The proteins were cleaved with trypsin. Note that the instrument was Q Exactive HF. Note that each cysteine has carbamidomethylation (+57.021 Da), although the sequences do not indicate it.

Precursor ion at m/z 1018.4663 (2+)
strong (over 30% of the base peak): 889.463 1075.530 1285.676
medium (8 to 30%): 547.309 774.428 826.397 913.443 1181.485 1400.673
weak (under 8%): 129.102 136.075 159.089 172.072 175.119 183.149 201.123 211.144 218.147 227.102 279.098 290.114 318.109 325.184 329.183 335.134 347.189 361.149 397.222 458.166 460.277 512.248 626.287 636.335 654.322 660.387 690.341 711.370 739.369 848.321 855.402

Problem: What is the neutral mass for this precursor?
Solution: Using (m/z − 1.00728) × 2, the mass is 2034.918 Da.

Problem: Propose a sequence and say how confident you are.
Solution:
* GNYDADDPIWDNISLEAK (0.99)

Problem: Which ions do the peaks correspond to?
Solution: 129.102 = y1-H2O, 136.075 = Y immonium, 159.089 = W immonium, 172.072 = b2, 183.149 = internal-PI-CO, 201.123 = y2-NH3, 211.144 = internal-PI, 218.147 = y2, 279.098 = internal-YD, 318.109 = b3-NH3, 329.183 = y3-H2O, 335.134 = b3, 347.189 = y3, 397.222 = internal-PIW, 460.277 = y4, 512.248 = internal-DPIW, 547.309 = y5, 626.287 = internal-PIWDN, 660.387 = y6, 774.428 = y7, 848.321 = b8, 889.463 = y8, 1075.530 = y9, 1285.676 = y11

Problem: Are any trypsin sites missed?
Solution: None were missed.